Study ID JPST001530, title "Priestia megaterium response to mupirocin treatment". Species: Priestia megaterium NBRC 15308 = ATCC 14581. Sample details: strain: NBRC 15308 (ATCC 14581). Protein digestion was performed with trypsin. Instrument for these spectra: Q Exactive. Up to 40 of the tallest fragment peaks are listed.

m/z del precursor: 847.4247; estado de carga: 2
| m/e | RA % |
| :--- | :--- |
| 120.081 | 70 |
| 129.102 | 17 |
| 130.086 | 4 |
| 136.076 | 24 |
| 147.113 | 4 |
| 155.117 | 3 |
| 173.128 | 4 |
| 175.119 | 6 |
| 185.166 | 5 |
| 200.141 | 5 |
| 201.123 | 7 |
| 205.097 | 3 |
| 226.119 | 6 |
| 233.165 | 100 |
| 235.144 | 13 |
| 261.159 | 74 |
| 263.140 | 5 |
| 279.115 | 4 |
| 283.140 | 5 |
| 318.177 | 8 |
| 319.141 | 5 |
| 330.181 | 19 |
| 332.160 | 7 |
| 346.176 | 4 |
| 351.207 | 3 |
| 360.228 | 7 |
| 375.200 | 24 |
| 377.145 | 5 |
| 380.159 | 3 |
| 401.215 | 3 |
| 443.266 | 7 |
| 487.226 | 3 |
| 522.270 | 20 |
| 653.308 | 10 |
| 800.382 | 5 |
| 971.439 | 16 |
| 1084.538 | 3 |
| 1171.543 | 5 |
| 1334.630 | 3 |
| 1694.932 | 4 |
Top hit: FIVYSLGNFMFGGNK
Est. probability: 0.95
PTMs: none
Cleavages seen: 11 of 14
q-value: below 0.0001
Protein: Bacterial capsule synthesis PGA_cap family protein (BG04_5342, A0A0B6AFY5)
Protein positions: 274-288
Species: Priestia megaterium
Observed mass: 1692.835 Da
Order not fixed by the main ion series: F1-I2, G7-N8, G13-N14
Explained peaks:
y1+ 147.113
y3+ 318.177
y4+ 375.200
y5+ 522.270
y6+ 653.308
y7+ 800.382
y9+ 971.439
y10+ 1084.538
y11+ 1171.543
y12+ 1334.630
b2+ 261.159
b3+ 360.228
y1-H2O+ 129.102
y1-NH3+ 130.086
a2+ 233.165
SL-CO internal 173.128
SL internal 201.123
FG internal 205.097
VY-CO internal 235.144
VY internal 263.140
FM internal 279.115
GNF internal 319.141
immonium F 120.081
immonium Y 136.076